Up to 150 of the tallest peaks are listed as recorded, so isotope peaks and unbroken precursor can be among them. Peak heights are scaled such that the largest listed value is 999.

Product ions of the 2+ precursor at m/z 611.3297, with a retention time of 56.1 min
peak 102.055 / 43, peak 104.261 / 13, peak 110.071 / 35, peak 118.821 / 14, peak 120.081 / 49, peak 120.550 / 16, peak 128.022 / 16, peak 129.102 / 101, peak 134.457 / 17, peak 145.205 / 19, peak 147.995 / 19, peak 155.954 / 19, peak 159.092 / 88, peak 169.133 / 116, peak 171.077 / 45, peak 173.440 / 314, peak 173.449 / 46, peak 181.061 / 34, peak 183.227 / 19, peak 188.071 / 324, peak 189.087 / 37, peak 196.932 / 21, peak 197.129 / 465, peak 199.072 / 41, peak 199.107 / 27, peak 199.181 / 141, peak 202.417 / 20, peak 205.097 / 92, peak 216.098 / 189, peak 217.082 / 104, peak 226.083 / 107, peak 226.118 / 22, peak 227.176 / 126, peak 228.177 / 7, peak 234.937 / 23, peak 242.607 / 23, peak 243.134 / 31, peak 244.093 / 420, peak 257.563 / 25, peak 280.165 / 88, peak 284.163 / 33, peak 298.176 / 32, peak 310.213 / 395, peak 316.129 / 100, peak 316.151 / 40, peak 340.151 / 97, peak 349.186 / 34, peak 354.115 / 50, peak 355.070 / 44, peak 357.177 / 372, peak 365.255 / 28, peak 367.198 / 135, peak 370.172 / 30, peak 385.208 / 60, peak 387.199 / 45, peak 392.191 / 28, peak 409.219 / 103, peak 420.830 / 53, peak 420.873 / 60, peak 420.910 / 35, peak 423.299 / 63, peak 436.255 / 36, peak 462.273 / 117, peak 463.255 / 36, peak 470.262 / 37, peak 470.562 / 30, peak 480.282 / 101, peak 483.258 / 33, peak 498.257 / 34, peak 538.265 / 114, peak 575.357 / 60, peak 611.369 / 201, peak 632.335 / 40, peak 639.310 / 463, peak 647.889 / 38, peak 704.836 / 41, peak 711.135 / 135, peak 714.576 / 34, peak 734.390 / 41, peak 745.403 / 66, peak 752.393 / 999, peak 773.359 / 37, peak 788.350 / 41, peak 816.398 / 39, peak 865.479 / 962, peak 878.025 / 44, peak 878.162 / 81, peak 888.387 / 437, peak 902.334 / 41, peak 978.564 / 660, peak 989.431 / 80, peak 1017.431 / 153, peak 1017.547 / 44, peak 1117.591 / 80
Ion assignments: imm E = 102.06, int. LL-28 = 199.18, a2 = 216.10, b2-18 = 226.08, int. LL = 227.18, int. LL isotope = 228.18, int. EL = 243.13, b2 = 244.09, b3-17 = 340.15, b3 = 357.18, y3-17 = 392.19, y3 = 409.22, b4 = 470.26, y4 = 538.27, y5 = 639.31, y6-18 = 734.39, y6 = 752.39, y7 = 865.48, y8 = 978.56
Leading candidate: NELLLTERAY - firm
Modified residues: none
Elemental formula: C54H88N14O18
Monoisotopic mass: 1220.6401 Da
Precursor error: +3.9 ppm
Cleavages seen: 6 of 9
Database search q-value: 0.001
From protein: FYVE, RhoGEF and PH domain-containing protein 4 (FGD4, Q96M96)
Measured neutral mass: 1220.645 Da
Order taken from the database: N1-E2, R8-Y10
Probable second peptide in the scan: TEREWADEW, charge 2, m/z 611.26; its peaks: y1 = 205.10, b3 = 387.20, b6 = 773.36, b7 = 888.39, b8 = 1017.43

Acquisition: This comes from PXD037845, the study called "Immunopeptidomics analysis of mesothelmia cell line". Sample source (organism): Homo sapiens. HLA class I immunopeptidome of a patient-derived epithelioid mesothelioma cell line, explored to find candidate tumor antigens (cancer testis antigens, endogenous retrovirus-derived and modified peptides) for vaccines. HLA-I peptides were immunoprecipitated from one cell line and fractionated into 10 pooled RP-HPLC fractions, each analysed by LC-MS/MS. Sample preparation did not include digestion with a protease. Which instrument? Orbitrap Fusion.